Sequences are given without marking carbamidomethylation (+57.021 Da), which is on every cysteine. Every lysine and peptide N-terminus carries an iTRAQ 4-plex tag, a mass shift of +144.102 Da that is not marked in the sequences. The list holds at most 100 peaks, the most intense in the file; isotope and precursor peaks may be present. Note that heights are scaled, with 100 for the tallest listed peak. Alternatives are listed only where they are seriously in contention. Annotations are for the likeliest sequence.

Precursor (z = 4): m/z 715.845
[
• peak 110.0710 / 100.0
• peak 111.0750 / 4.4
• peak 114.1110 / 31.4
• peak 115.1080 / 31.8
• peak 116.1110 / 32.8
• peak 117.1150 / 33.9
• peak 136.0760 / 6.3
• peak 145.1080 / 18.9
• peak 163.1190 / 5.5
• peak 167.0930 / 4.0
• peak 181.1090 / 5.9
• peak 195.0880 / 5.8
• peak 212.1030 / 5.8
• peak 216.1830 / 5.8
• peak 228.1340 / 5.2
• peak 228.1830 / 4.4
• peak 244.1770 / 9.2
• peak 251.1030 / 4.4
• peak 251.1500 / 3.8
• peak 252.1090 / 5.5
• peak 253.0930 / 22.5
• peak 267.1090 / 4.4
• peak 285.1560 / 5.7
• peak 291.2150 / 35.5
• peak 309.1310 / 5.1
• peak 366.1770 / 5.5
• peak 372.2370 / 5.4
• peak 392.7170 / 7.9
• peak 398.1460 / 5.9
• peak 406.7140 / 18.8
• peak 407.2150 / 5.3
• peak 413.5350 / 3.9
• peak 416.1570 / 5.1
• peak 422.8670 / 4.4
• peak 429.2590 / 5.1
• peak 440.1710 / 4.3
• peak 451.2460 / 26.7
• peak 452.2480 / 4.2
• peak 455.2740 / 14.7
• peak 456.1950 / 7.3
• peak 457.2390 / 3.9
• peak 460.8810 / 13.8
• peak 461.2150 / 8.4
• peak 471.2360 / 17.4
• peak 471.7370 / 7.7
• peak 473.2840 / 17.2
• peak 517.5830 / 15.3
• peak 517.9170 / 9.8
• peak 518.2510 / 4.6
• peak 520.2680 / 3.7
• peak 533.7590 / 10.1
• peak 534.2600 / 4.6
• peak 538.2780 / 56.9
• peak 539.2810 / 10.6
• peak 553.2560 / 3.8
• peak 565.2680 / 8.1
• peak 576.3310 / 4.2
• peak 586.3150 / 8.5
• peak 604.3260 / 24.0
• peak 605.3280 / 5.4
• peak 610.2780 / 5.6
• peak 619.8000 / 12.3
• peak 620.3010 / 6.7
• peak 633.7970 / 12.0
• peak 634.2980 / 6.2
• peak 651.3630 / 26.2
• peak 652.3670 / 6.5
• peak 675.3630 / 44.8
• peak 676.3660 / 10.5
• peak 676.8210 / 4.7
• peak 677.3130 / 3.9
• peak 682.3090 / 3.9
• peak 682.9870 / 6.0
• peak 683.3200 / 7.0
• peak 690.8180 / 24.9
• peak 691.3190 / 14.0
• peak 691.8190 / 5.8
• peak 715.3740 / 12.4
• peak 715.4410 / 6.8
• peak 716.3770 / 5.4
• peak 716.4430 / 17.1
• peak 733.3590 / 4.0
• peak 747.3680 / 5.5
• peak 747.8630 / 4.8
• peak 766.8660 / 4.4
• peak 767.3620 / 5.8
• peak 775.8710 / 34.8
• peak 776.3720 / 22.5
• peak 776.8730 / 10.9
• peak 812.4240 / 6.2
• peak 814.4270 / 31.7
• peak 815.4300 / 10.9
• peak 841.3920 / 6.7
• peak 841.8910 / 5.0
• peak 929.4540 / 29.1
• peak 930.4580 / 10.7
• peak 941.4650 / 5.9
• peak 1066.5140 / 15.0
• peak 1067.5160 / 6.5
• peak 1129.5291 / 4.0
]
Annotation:
| m/z | ion |
|---|---|
| 291.2150 | y1+ |
| 451.2460 | y2+ |
| 538.2780 | y3+ |
| 651.3630 | y4+ |
| 814.4270 | y5+ |
| 929.4540 | y6+ |
| 1066.5140 | y7+ |
| 533.7590 | y7++ |
| 244.1770 | b1+ |
| 372.2370 | b3+ |
| 473.2840 | b4+ |
| 604.3260 | b5+ |
| 675.3630 | b6+ |
| 812.4240 | b7+ |
| 406.7140 | b7++ |
| 941.4650 | b8+ |
| 471.2360 | b8++ |
| 1129.5291 | b10+ |
| 565.2680 | b10++ |
| 633.7970 | b11++ |
| 422.8670 | b11+++ |
| 690.8180 | b12++ |
| 460.8810 | b12+++ |
| 775.8710 | b14++ |
| 517.5830 | b14+++ |
| 841.3920 | b15++ |
| 682.9870 | b18+++ |
| 520.2680 | y3-H2O+ |
| 455.2740 | b4-H2O+ |
| 586.3150 | b5-H2O+ |
| 682.3090 | b12-NH3++ |
| 766.8660 | b14-H2O++ |
| 767.3620 | b14-NH3++ |
| 216.1830 | a1+ |
| 576.3310 | a5+ |
| 167.0930 | GH-CO internal |
| 195.0880 | GH internal |
| 228.1340 | NL internal |
| 251.1500 | IH internal |
| 252.1090 | HN internal |
| 253.0930 | HD internal |
| 267.1090 | HE internal |
| 285.1560 | NLG internal |
| 309.1310 | GHN internal |
| 366.1770 | IHD internal |
| 416.1570 | HDY internal |
| 440.1710 | MGHN internal |
| 110.0710 | imm H |
| 136.0760 | imm Y |
| 145.1080 | tag ion |
| 114.1110 | reporter |
| 115.1080 | reporter |
| 116.1110 | reporter |
| 117.1150 | reporter |
| 111.0750 | imm H M+1 |
| 407.2150 | b7++ M+1 |
| 452.2480 | y2+ M+1 |
| 461.2150 | b12+++ M+1 |
| 471.7370 | b8++ M+1 |
| 517.9170 | b14+++ M+1 |
| 518.2510 | b14+++ M+2 |
| 534.2600 | y7++ M+1 |
| 539.2810 | y3+ M+1 |
| 605.3280 | b5+ M+1 |
| 634.2980 | b11++ M+1 |
| 652.3670 | y4+ M+1 |
| 676.3660 | b6+ M+1 |
| 683.3200 | b18+++ M+1 |
| 691.3190 | b12++ M+1 |
| 691.8190 | b12++ M+2 |
| 776.3720 | b14++ M+1 |
| 776.8730 | b14++ M+2 |
| 815.4300 | y5+ M+1 |
| 841.8910 | b15++ M+1 |
| 930.4580 | y6+ M+1 |
| 1067.5160 | y7+ M+1 |
Proposed sequence: VAGTMAHEMGHNLGMIHDYLSCK, probability 99%
Formula: C116[13C]6H194N34[15N]2O35S4; Calculated monoisotopic mass: 2859.3532 Da; Explained intensity: 88%; Protein match: Disintegrin and metalloproteinase domain-containing protein 28 (Adam28, Q9JLN6); Location: 336-358; Protein's organism: Mus musculus; Neutral mass: 2859.351 Da; Stretches of unproven order: A2-G3, M9-G10, L13-G14

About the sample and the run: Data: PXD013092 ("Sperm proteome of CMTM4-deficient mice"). The sample was obtained from Mus musculus. Sample conditions: material: sperm; itraq mix: Cmtm4 knockout and wild type. Proteins were proteolysed with trypsin. Note that the instrument was Q Exactive.